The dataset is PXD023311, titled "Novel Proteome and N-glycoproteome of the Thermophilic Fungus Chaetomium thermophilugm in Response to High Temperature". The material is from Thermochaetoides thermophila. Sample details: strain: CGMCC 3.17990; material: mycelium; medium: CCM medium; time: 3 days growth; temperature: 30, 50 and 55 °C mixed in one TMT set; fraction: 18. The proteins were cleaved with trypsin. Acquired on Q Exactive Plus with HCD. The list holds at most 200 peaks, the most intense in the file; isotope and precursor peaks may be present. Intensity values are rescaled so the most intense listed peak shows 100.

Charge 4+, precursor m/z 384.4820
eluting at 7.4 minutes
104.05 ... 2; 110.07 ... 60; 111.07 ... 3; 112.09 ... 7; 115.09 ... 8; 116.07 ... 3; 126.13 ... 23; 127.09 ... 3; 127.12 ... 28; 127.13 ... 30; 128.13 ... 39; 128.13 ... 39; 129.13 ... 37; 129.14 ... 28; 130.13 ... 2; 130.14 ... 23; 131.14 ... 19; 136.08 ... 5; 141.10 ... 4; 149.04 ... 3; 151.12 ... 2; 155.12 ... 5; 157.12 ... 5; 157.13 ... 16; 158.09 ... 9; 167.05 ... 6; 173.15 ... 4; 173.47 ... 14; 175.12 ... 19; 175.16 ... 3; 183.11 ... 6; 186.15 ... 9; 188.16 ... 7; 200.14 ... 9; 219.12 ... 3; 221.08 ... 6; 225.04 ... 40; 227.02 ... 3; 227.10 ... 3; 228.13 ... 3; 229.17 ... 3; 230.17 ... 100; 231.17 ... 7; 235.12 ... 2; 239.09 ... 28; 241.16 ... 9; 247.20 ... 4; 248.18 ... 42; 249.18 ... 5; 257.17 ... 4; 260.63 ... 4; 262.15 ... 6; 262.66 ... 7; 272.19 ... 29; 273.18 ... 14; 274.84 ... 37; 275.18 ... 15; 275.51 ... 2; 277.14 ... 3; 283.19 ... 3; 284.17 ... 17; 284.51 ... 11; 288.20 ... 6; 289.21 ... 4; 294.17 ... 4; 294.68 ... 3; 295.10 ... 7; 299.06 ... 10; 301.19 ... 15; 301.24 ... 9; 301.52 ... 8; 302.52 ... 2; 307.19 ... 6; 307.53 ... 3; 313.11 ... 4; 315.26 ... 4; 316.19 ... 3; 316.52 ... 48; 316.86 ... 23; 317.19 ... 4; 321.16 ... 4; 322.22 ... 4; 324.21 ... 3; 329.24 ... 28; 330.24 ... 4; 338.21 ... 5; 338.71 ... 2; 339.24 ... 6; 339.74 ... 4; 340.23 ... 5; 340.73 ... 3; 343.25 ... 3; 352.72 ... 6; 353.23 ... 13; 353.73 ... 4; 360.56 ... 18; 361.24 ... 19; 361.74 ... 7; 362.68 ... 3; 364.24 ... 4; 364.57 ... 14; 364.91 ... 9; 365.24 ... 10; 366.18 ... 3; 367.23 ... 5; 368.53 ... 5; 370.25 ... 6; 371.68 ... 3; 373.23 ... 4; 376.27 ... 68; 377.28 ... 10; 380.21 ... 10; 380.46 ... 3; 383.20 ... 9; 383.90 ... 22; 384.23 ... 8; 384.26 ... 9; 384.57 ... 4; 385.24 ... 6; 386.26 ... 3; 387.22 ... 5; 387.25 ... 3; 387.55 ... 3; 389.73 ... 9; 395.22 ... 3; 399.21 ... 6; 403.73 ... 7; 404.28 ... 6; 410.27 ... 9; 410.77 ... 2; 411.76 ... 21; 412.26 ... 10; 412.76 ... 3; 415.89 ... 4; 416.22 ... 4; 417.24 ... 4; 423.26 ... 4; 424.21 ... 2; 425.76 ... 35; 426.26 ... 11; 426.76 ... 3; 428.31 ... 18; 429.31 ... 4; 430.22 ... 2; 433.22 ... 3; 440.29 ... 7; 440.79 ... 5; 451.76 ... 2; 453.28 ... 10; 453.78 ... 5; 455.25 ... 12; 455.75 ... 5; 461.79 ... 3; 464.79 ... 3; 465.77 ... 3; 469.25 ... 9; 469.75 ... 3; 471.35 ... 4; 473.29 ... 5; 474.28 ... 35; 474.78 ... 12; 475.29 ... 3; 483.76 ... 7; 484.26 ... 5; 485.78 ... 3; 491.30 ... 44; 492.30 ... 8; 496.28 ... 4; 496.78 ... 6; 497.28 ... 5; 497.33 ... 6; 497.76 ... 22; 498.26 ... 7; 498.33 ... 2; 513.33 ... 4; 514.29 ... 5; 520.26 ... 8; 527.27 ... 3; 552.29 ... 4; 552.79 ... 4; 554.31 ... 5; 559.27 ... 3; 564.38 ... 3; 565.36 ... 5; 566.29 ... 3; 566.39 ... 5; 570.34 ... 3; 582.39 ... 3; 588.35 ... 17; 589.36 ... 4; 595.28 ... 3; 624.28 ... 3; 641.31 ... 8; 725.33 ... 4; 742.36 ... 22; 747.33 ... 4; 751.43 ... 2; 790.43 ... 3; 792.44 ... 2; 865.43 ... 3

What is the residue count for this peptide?
Residue count: 9.

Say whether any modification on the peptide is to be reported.
Yes, the peptide carries a TMT 6/10/11-plex tag on the N-terminus and a TMT 6/10/11-plex tag on K9.

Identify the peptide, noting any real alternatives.
(tmt)-VVHREPPDK(tmt) [almost certain]

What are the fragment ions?
immonium H 110.07, immonium H+i 111.07, immonium R-NH3 112.09, reporter 126.13, reporter 127.12, reporter 127.13, reporter 128.13, reporter 128.13, reporter 129.13, reporter 129.14, reporter 130.13, reporter 130.14, reporter 131.14, cleaved tag 230.17, cleaved tag+i 231.17, b4(3+) 241.16, b3(2+) 283.19, b5(3+) 284.17, b5(3+)+i 284.51, y3(2+) 294.68, a1 301.24, b6(3+) 316.52, b6(3+)+i 316.86, b6(3+)+2i 317.19, b1 329.24, b1+i 330.24, b4-NH3(2+) 352.72, b4(2+) 361.24, b4(2+)+i 361.74, y1 376.27, y1+i 377.28, internal-REP 383.20, b8(3+) 387.22, b8(3+)+i 387.55, b5-NH3(2+) 417.24, b5(2+) 425.76, b5(2+)+i 426.26, b5(2+)+2i 426.76, b2 428.31, b2+i 429.31, b6-NH3(2+) 465.77, y2-H2O 473.29, b6(2+) 474.28, b6(2+)+i 474.78, b6(2+)+2i 475.29, y6(2+) 485.78, y2 491.30, y2+i 492.30, b7-NH3(2+) 514.29, internal-HREP 520.26, y7(2+) 554.31, b3 565.36, y3-H2O 570.34, y3 588.35, y3+i 589.36

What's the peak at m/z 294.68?
The peak at m/z 294.68 is y3(2+): the last 3 residues (PDK), charge 2+.

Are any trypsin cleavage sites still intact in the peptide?
1; cleavage was missed after R4.

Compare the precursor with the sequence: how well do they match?
By calculation the m/z is 384.4831, which means an error of -2.9 ppm.

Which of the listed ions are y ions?
y1, y2, y3, y6 and y7.